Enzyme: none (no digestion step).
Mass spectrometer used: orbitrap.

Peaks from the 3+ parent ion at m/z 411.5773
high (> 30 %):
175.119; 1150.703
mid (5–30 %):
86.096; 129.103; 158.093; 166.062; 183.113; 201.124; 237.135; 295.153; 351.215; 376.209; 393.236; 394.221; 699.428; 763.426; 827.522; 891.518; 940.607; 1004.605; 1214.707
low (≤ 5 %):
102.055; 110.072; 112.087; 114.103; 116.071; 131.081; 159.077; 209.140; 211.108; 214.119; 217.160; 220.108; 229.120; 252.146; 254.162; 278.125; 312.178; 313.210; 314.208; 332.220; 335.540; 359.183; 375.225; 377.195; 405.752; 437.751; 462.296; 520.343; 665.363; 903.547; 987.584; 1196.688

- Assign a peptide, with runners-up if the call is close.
  EVLKTRM[Oxidation]ALR
Confidence: confident, 98%

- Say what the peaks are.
  175.119 is y1, 940.607 is y8-CH4SO, 1004.605 is y8, 827.522 is y7-CH4SO, 891.518 is y7, 201.124 is a2, 699.428 is y6-CH4SO, 763.426 is y6, 86.096 is imm L/I, 158.093 is y1-NH3, 112.087 is imm R-NH3, 987.584 is y8-NH3, 314.208 is a3, 102.055 is a1, 229.120 is b2, 437.751 is b7++, 335.540 is y8+++, 211.108 is b2-H2O